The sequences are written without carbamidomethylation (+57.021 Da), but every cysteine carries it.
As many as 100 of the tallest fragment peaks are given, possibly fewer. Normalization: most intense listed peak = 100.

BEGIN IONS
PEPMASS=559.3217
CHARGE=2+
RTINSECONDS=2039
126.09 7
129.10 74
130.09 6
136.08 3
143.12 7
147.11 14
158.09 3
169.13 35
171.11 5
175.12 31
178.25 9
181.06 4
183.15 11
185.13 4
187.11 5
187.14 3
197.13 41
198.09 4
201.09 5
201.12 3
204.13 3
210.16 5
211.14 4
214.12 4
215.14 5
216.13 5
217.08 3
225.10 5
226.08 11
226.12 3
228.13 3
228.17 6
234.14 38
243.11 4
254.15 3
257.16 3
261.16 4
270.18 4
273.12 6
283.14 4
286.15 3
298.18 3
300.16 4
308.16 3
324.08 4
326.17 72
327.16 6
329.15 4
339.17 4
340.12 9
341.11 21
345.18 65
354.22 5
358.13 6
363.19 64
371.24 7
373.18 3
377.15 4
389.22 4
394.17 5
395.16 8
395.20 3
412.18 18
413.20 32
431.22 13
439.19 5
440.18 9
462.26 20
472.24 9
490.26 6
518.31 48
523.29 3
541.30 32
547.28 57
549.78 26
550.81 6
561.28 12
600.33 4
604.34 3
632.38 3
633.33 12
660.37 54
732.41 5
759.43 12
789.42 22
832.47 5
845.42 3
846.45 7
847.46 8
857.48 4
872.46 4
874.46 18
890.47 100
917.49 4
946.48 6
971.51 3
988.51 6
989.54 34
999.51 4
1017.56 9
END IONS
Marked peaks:
- 175.12: y1 +R
- 371.24: y3 +PV
- 518.31: y4 +F
- 633.33: y5 +D
- 732.41: y6 +V
- 789.42: y7 +G
- 890.47: y8 +T
- 989.54: y9 +V
- 228.17: b2 +KV
- 600.33: b6
- 158.09: y1-NH3
- 257.16: y2-NH3
- 354.22: y3-NH3
- 872.46: y8-H2O
- 210.16: b2-H2O
- 211.14: b2-NH3
- 550.81: parent-NH3(2+)
Match: KVTGVDFPVR (high)
Chemical formula: C51H84N14O14 | Monoisotopic mass: 1116.6291 Da | Precursor error: -0.3 ppm | Intensity explained: 22% | Cleavages seen: 8 of 9 | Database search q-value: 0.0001 | Neutral mass: 1116.629 Da | Stretches of unproven order: P8-V9

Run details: Organism: Moorella thermoacetica ATCC 39073. Sample details: strain: ATCC 39073. For digestion, trypsin was used. Acquisition details: instrument Orbitrap Fusion Lumos, fragmentation HCD.